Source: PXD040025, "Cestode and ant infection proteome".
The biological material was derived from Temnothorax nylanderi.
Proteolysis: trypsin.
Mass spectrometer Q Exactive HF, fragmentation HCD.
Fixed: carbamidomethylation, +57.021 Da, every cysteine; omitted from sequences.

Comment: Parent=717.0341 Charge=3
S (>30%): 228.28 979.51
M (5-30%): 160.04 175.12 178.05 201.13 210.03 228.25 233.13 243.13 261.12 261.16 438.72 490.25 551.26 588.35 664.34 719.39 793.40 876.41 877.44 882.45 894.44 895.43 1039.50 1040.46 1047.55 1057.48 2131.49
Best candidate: HDNALLETYIPYMATQLR [firm]
Modifications: none
Elemental formula: C96H149N25O29S
Monoisotopic mass: 2148.0674 Da
Mass error: +6.1 ppm
Backbone bonds with an ion: 10 of 17
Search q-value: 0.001
Stretches of unproven order: H1-L5, A14-L17
Labelled peaks: 175.12 y1 | 233.13 int. PY-CO | 243.13 int. LE | 261.12 int. PY | 438.72 b8-H2O++ | 490.25 y8++ | 551.26 b5 | 588.35 y5 | 664.34 b6 | 719.39 y6 | 793.40 b7 | 876.41 b8-H2O | 882.45 y7 | 894.44 b8 | 979.51 y8 | 1039.50 b9-H2O | 1040.46 b9-NH3 | 1057.48 b9